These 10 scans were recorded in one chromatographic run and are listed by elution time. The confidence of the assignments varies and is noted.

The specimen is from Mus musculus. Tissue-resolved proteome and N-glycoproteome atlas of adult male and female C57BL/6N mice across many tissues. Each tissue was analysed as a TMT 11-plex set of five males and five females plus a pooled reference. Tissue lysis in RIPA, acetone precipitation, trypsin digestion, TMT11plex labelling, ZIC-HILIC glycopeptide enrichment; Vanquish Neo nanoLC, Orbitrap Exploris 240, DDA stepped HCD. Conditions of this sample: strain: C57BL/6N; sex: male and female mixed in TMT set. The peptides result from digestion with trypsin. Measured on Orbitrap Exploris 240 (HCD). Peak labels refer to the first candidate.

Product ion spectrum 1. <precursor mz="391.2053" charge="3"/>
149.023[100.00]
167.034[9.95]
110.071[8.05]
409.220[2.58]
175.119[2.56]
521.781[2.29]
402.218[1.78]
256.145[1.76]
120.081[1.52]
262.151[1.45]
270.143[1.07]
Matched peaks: 110.071 [imm. H], 175.119 [y1], 262.151 [y2], 270.143 [b3 2+], 402.218 [b2]
Likeliest peptide: (+229.16)-GN(+0.98)HGNISSR
Match confidence: 75%
Other contenders: something unlisted, probability 25%

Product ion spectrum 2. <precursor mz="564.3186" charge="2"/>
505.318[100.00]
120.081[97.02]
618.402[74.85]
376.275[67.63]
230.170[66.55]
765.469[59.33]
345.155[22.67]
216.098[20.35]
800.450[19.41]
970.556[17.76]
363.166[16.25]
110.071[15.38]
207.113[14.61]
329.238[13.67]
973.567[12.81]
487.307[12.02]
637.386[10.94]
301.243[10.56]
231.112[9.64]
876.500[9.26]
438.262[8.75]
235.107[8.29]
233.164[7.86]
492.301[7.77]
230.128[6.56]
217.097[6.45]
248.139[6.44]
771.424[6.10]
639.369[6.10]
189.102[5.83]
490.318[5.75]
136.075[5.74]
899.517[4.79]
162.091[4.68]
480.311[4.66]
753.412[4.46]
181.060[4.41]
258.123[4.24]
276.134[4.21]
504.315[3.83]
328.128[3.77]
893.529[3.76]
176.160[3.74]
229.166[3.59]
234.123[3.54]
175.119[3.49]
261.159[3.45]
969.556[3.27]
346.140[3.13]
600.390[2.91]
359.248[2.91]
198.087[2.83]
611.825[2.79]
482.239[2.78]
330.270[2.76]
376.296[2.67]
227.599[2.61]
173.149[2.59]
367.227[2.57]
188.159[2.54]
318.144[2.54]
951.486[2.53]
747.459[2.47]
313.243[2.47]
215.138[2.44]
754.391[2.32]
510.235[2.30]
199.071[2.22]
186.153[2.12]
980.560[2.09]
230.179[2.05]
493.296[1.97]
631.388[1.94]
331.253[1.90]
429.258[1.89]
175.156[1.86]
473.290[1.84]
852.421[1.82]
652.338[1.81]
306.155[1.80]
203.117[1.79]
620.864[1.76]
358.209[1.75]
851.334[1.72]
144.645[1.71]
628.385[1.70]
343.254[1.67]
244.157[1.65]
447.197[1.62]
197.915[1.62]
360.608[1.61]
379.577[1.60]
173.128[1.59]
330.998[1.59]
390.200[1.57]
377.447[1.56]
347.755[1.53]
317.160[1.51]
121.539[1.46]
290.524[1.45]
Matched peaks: 120.081 [imm. F], 198.087 [int SQ-H2O], 207.113 [a2], 216.098 [int SQ], 217.097 [b2-H2O], 230.170 [cleaved tag], 233.164 [int FL-CO], 235.107 [b2], 248.139 [int QF-CO], 261.159 [int FL], 276.134 [int QF], 345.155 [b3-H2O], 346.140 [b3-NH3], 359.248 [y1-NH3], 363.166 [b3], 376.275 [y1], 390.200 [int FLE], 438.262 [y5-H2O 2+], 482.239 [a4], 487.307 [y2-H2O], 505.318 [y2], 510.235 [b4], 600.390 [y3-H2O], 618.402 [y3], 747.459 [y4-H2O], 765.469 [y4], 876.500 [y5-NH3], 893.529 [y5], 980.560 [y6]
Likeliest peptide: FSQFLEK(+229.16)
Match confidence: 99%
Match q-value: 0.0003 | Organism: Mus musculus

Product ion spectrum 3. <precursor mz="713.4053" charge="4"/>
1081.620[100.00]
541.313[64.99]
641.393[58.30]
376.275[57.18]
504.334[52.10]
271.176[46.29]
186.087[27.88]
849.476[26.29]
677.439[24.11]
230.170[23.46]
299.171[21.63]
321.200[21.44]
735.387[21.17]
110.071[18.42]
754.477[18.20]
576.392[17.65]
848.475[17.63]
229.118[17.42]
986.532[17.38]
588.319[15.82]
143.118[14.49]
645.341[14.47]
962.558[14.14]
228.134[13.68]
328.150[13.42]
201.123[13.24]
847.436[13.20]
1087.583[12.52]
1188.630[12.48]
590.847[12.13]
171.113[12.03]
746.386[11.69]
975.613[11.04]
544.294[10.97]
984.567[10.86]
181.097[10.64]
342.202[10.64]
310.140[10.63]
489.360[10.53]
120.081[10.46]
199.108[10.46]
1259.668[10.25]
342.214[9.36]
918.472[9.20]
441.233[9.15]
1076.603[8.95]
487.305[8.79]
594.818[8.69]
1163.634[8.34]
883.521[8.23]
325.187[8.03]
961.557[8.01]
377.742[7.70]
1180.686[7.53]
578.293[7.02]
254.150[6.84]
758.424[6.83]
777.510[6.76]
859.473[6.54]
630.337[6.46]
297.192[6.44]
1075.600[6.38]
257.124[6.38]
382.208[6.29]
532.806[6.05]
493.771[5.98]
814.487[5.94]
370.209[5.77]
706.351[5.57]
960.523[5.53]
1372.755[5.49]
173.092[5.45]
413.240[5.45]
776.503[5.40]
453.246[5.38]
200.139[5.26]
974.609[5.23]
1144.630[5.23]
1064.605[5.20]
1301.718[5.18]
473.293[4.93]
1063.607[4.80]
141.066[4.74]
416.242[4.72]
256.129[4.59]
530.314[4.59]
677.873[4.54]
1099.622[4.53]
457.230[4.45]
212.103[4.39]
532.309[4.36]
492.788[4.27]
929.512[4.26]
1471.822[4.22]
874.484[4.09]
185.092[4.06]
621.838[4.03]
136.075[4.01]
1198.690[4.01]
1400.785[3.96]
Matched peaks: 110.071 [imm. H], 143.118 [int GL-CO], 171.113 [int GL], 173.092 [int AT], 181.097 [int PT-H2O], 186.087 [b3], 199.108 [int PT], 201.123 [int DI-CO], 228.134 [int GGL], 229.118 [int DI], 230.170 [cleaved tag], 271.176 [a4], 299.171 [b4], 310.140 [int PTE-H2O], 321.200 [y3 2+], 328.150 [int PTE], 342.202 [int DIL], 342.214 [a5], 370.209 [b5], 376.275 [y1], 377.742 [y4 2+], 441.233 [int PTEI], 453.246 [b6-H2O], 457.230 [int DILD], 473.293 [int DK(+229.16)], 487.305 [y2-NH3], 492.788 [y6 2+], 504.334 [y2], 530.314 [int GDK(+229.16)], 532.309 [y7-H2O 2+], 532.806 [y7-NH3 2+], 541.313 [y7 2+], 578.293 [int PTEIH], 588.319 [int DK(+229.16)D], 590.847 [y8 2+], 641.393 [y3], 645.341 [int GDK(+229.16)D], 706.351 [int PTEIHQ], 754.477 [y4], 883.521 [y5], 984.567 [y6], 1063.607 [y7-H2O], 1064.605 [y7-H2O isotope], 1081.620 [y7], 1180.686 [y8]
Likeliest peptide: AGGLATTGDK(+229.16)DILDIVPTEIHQK(+229.16)
Match confidence: 99%
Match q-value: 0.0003

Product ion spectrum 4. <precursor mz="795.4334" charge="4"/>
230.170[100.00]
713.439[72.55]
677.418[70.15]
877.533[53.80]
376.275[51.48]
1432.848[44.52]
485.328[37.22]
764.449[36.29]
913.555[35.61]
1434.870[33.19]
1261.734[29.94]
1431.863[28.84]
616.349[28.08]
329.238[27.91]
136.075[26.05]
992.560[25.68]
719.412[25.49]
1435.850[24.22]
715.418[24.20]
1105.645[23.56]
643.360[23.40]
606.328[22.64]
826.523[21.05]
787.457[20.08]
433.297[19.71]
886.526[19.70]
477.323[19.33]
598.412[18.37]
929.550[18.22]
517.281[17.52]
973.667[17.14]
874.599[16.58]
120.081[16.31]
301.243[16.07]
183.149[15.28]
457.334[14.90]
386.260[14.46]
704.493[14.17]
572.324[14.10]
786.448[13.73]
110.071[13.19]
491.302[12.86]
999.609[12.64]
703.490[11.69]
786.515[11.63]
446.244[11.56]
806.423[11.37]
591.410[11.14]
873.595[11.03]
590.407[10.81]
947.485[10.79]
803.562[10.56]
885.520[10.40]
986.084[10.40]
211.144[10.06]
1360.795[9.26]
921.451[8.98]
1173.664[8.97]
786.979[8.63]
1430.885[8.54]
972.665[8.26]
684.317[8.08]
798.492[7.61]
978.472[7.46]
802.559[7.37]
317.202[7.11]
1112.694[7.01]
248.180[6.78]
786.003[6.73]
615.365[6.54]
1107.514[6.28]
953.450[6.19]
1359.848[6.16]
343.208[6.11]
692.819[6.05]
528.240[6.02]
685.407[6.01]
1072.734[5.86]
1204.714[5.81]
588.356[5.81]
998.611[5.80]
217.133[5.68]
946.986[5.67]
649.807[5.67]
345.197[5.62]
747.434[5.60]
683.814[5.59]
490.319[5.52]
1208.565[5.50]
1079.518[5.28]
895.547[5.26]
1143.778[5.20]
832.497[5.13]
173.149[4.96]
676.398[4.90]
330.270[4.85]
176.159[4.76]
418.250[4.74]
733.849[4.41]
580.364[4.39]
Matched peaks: 120.081 [imm. F], 136.075 [imm. Y], 230.170 [cleaved tag], 317.202 [a1], 345.197 [b1], 376.275 [y1], 491.302 [y2], 572.324 [b3], 606.328 [y3], 615.365 [a4], 643.360 [b4], 719.412 [y4], 806.423 [b5], 832.497 [y5], 921.451 [b6], 929.550 [y6], 946.986 [b13 2+], 947.485 [b13 2+ isotope], 978.472 [b7], 986.084 [y13 2+], 1079.518 [a8], 1107.514 [b8], 1173.664 [y8], 1208.565 [b9]
Likeliest peptide: (+229.16)-DINAYN(+0.98)GETPTEK(+229.16)LPFPIIDDK(+229.16)
Match confidence: 99%
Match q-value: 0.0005 | Organism: Mus musculus

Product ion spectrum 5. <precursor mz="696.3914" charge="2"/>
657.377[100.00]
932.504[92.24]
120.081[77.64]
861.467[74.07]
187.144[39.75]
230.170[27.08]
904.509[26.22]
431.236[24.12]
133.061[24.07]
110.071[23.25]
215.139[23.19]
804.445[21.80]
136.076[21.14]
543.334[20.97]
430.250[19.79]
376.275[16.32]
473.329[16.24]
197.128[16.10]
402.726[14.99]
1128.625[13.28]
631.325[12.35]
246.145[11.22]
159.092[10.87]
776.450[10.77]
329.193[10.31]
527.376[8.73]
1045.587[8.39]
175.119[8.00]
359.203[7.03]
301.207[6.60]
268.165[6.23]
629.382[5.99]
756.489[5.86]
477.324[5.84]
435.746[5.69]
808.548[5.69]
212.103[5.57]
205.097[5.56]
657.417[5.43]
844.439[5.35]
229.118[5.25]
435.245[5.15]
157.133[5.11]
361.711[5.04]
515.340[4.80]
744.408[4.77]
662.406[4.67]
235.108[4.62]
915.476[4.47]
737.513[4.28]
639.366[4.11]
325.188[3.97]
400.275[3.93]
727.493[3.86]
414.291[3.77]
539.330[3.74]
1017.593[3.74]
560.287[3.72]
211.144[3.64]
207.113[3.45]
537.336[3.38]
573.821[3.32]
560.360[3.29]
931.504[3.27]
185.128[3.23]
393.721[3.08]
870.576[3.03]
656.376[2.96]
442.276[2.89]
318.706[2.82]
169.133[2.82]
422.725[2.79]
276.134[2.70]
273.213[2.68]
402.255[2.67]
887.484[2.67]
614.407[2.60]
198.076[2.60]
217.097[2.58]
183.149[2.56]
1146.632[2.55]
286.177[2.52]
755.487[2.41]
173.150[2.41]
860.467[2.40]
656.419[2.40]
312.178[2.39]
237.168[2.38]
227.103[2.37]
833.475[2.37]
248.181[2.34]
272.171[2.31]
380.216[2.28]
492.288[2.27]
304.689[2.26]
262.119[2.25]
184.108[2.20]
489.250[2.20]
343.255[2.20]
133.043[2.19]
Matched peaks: 120.081 [imm. F], 133.061 [y1], 157.133 [int AI-CO], 185.128 [int AI], 187.144 [int IT-CO], 197.128 [int IT-H2O], 205.097 [int FG], 215.139 [int IT], 229.118 [y2-NH3], 230.170 [cleaved tag], 246.145 [y2], 262.119 [int NF], 268.165 [int AIT-H2O], 273.213 [a1], 276.134 [int FGA], 286.177 [int AIT], 301.207 [b1], 402.255 [a2], 430.250 [b2], 515.340 [a3], 543.334 [b3], 629.382 [a4], 639.366 [b4-H2O], 657.377 [b4], 776.450 [a5], 804.445 [b5], 833.475 [a6], 844.439 [b6-NH3], 861.467 [b6], 904.509 [a7], 915.476 [b7-NH3], 932.504 [b7], 1017.593 [a8], 1045.587 [b8], 1128.625 [b9-H2O], 1146.632 [b9]
Likeliest peptide: (+229.16)-AELNFGAITLN
Match confidence: 99%
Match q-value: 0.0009 | Organism: Mus musculus

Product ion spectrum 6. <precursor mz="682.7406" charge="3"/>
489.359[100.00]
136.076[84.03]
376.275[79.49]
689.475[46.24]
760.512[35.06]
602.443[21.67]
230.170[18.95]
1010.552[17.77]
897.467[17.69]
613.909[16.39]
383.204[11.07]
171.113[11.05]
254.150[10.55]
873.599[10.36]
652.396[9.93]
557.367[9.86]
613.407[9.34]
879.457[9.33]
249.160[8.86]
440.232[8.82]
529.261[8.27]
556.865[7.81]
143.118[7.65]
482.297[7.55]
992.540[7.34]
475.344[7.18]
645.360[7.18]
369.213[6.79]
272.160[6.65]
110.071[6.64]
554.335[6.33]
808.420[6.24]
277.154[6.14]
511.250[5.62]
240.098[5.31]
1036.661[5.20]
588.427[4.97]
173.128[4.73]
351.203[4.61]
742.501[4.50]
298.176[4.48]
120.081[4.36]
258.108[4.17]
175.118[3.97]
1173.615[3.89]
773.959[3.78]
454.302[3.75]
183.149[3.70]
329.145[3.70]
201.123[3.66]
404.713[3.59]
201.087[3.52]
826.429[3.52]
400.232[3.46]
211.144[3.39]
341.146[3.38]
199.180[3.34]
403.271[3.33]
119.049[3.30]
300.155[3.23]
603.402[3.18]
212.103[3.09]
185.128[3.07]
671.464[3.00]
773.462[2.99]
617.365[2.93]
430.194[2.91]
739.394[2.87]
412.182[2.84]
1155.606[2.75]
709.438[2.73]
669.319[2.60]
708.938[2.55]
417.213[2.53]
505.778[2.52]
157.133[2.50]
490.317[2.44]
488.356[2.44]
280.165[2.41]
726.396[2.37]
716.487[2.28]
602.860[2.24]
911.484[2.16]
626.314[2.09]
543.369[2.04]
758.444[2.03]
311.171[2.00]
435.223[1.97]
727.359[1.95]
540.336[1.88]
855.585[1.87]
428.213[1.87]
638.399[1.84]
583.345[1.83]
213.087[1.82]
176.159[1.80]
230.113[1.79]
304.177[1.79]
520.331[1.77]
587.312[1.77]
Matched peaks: 136.076 [imm. Y], 143.118 [a2], 157.133 [int AL-CO], 171.113 [b2], 173.128 [int LS-CO], 183.149 [int PL-CO], 185.128 [int AL], 201.087 [int AE], 201.123 [int LS], 211.144 [int PL], 212.103 [int QT-H2O], 230.113 [int QT], 230.170 [cleaved tag], 240.098 [int EQ-H2O], 249.160 [int LY-CO], 258.108 [int EQ], 272.160 [a3], 277.154 [int LY], 280.165 [int PLS-H2O], 298.176 [int PLS], 300.155 [b3], 329.145 [int AEQ], 369.213 [int PLSA], 376.275 [y1], 428.213 [b4], 430.194 [int AEQT], 435.223 [int SALY], 482.297 [int PLSAL], 489.359 [y2], 511.250 [b5-H2O], 529.261 [b5], 602.443 [y3], 626.314 [b6], 645.360 [int PLSALY], 671.464 [y4-H2O], 689.475 [y4], 739.394 [b7], 742.501 [y5-H2O], 760.512 [y5], 808.420 [b8-H2O], 826.429 [b8], 855.585 [y6-H2O], 873.599 [y6], 879.457 [b9-H2O], 897.467 [b9], 992.540 [b10-H2O], 1010.552 [b10], 1036.661 [y7], 1155.606 [b11-H2O], 1173.615 [b11]
Likeliest peptide: VAEQTPLSALYLASLIK(+229.16)
Match confidence: 99%
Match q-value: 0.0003 | Organism: Mus musculus

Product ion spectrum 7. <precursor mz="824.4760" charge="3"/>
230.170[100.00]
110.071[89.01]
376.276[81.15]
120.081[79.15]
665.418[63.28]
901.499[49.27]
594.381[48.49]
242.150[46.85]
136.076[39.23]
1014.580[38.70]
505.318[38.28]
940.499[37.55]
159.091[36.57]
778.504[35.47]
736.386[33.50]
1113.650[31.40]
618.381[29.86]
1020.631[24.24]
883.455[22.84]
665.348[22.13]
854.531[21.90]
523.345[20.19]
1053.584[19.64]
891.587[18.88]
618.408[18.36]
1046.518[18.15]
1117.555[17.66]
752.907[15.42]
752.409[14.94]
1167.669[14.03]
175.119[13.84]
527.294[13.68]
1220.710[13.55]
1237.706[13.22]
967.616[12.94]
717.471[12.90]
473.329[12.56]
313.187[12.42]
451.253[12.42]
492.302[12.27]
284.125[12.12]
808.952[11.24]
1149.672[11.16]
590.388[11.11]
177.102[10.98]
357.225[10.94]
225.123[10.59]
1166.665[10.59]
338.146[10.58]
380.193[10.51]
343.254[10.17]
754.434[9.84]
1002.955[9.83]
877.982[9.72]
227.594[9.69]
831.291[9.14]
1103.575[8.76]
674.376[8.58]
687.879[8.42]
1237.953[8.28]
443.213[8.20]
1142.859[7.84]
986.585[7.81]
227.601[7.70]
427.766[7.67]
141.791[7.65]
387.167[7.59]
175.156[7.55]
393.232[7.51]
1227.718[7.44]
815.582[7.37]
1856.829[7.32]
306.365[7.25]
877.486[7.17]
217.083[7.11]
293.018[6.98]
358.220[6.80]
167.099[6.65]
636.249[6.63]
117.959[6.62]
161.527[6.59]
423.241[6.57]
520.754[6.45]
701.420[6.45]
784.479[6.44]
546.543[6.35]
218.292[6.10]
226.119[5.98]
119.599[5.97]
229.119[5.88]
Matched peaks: 110.071 [imm. H], 136.076 [imm. Y], 230.170 [cleaved tag], 338.146 [int AHE], 376.276 [y1], 380.193 [int HEI], 393.232 [b1], 427.766 [y5 2+], 492.302 [b2], 505.318 [y2], 618.408 [y3], 687.879 [b10 2+], 717.471 [y4], 752.409 [b11 2+], 752.907 [b11 2+ isotope], 754.434 [b4], 808.952 [b12 2+], 854.531 [y5], 877.486 [b13 2+], 877.982 [b13 2+ isotope], 940.499 [b6], 967.616 [y6], 1053.584 [b7], 1166.665 [b8], 1167.669 [b8 isotope], 1237.706 [b9]
Likeliest peptide: (+229.16)-YVYVADILAHEIHVLEK(+229.16) at M+1
Match confidence: 99%
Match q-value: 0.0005 | Organism: Mus musculus

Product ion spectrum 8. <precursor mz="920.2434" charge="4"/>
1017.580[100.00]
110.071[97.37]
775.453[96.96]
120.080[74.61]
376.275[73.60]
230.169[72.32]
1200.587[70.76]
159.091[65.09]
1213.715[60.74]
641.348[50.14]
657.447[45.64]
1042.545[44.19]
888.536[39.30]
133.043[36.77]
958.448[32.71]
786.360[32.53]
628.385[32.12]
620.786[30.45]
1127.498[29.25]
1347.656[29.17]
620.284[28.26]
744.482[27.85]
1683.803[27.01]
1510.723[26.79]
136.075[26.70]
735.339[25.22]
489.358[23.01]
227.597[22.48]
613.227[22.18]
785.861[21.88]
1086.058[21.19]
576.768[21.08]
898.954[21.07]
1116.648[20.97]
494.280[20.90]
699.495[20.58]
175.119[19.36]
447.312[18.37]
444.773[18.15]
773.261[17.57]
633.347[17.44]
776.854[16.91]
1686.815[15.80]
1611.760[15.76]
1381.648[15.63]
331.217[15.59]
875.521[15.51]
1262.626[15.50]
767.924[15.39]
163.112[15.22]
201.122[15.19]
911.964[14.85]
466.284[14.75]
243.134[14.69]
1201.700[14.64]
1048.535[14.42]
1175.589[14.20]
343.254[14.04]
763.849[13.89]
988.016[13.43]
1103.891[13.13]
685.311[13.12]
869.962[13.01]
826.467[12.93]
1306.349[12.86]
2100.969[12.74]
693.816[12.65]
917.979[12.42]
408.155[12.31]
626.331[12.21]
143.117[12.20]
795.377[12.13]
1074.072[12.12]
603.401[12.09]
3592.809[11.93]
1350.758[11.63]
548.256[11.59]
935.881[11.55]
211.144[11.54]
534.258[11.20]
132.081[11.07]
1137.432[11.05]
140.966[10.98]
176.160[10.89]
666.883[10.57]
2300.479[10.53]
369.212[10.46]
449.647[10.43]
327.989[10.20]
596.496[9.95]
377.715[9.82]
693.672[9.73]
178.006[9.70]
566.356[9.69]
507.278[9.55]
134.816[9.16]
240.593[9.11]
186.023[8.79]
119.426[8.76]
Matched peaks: 110.071 [imm. H], 120.080 [imm. F], 133.043 [imm. C(cam)], 230.169 [cleaved tag], 343.254 [b1], 369.212 [int SPLA], 376.275 [y1], 447.312 [y2], 628.385 [b4], 657.447 [y4], 666.883 [y10-H2O 2+], 744.482 [y5], 775.453 [b5], 869.962 [y13 2+], 875.521 [y6], 888.536 [b6], 1017.580 [b7], 1116.648 [b8], 1213.715 [y9]
Likeliest peptide: (+229.16)-LVGEFLEVTC(+57.02)ISP(+15.99)TFIC(+57.02)DHPQIMSPLAK(+229.16) at M+1
Match confidence: 85%
Other contenders: something unlisted, probability 15%
Organism: Mus musculus

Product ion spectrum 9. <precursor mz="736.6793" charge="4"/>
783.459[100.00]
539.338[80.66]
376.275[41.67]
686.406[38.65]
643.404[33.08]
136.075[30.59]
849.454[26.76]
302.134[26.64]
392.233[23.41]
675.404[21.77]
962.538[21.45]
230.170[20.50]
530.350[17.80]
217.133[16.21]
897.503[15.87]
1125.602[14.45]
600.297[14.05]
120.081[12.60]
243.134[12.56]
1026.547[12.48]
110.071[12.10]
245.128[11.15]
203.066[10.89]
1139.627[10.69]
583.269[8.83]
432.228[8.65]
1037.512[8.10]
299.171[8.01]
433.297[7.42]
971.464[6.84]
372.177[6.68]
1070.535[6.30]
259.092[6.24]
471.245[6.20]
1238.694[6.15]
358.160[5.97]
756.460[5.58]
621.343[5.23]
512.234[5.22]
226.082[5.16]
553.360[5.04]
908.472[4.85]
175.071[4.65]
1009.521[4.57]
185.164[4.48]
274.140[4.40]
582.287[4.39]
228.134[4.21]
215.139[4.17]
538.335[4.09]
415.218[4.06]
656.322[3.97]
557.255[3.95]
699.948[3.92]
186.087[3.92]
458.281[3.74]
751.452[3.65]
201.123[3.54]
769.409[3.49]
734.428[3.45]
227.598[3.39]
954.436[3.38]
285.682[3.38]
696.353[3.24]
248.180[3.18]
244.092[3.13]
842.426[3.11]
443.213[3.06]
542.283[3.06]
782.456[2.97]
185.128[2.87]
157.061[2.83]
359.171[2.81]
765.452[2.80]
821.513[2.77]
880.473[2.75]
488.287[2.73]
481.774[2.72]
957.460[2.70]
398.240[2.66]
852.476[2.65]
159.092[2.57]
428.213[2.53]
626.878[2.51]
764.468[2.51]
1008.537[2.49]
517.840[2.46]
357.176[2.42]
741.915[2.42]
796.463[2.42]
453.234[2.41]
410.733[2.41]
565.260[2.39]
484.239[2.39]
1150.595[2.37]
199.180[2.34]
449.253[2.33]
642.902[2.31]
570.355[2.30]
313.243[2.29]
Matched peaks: 120.081 [imm. F], 136.075 [imm. Y], 230.170 [cleaved tag], 376.275 [y1], 433.297 [y2], 458.281 [b2], 517.840 [y5 2+], 530.350 [y3], 553.360 [y6 2+], 621.343 [b3], 626.878 [y7 2+], 643.404 [y8-CH4SO 2+], 675.404 [y8 2+], 734.428 [b4], 764.468 [y10-CH4SO 2+], 796.463 [y10 2+], 849.454 [b5], 962.538 [b6], 1125.602 [b7], 1238.694 [b8]
Likeliest peptide: (+229.16)-LDYIDLYIIELPM(+15.99)AFK(+229.16)PGK(+229.16) at M+1
Match confidence: 99%
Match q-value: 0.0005 | Organism: Mus musculus

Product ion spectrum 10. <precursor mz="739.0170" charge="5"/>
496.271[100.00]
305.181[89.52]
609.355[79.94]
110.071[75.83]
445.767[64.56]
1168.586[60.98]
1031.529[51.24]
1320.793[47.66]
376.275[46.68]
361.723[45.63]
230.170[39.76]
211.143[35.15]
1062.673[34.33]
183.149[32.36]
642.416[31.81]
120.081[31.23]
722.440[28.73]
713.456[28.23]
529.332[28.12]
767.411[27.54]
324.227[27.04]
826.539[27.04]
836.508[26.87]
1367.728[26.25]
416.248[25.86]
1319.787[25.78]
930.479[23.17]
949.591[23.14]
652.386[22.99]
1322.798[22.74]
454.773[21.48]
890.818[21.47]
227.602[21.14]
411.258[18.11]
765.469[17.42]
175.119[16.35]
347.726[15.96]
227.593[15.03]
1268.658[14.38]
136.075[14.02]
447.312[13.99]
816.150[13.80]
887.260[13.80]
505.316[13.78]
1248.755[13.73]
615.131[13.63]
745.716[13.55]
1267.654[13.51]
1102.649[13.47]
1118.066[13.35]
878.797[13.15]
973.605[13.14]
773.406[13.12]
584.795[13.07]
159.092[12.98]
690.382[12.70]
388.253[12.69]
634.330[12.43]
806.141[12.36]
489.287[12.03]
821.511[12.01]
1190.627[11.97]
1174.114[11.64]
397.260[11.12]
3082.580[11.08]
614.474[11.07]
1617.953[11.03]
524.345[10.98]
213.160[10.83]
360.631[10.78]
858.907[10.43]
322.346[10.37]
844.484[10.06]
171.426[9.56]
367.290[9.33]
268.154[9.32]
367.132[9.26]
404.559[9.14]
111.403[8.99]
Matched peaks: 110.071 [imm. H], 136.075 [imm. Y], 175.119 [y1], 183.149 [int IP-CO], 211.143 [int IP], 213.160 [int LV], 230.170 [cleaved tag], 305.181 [b3 2+], 324.227 [int IPL], 361.723 [b4 2+], 411.258 [b5 2+], 445.767 [b6-H2O 2+], 454.773 [b6 2+], 496.271 [b2], 524.345 [int PLLIS], 584.795 [y10 2+], 609.355 [b3], 634.330 [y11 2+], 722.440 [b4], 767.411 [y7], 821.511 [b5], 930.479 [y8], 1031.529 [y9], 1168.586 [y10], 1267.654 [y11], 1268.658 [y11 isotope]
Likeliest peptide: (+229.16)-EHLLVSIPLLISHLEAESIVVHTYAAHALER at M+1
Match confidence: 90%
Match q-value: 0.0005 | Organism: Mus musculus